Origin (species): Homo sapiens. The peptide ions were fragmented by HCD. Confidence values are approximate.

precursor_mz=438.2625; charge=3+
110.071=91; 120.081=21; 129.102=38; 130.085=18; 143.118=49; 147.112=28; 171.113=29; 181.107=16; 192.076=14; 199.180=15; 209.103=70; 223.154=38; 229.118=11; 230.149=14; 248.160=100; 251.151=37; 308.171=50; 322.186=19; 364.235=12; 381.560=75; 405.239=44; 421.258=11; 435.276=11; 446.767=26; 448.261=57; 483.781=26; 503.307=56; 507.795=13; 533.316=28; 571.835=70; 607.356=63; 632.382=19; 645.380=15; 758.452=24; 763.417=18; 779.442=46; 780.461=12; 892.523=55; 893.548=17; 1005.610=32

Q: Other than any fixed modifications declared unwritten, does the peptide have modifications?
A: No, none to report.

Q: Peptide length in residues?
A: Number of residues: 11.

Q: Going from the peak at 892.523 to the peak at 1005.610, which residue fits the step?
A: Peak-to-peak difference 113.087; matches leucine or isoleucine (L/I), residue mass 113.084.

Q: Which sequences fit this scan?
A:
* VAHLLFLRDTK (0.99)

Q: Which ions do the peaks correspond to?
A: imm. H 110.071, imm. F 120.081, y1-H2O 129.102, y1-NH3 130.085, a2 143.118, y1 147.112, b2 171.113, AH-CO internal 181.107, AH internal 209.103, HL-CO internal 223.154, y2-H2O 230.149, y2 248.160, HL internal 251.151, b3 308.171, AHL internal 322.186, HLL internal 364.235, y9+++ 381.560, y10+++ 405.239, b4 421.258, y7++ 446.767, y8++ 503.307, b9++ 533.316, y9++ 571.835, y10++ 607.356, y6 779.442, y7 892.523, y8 1005.610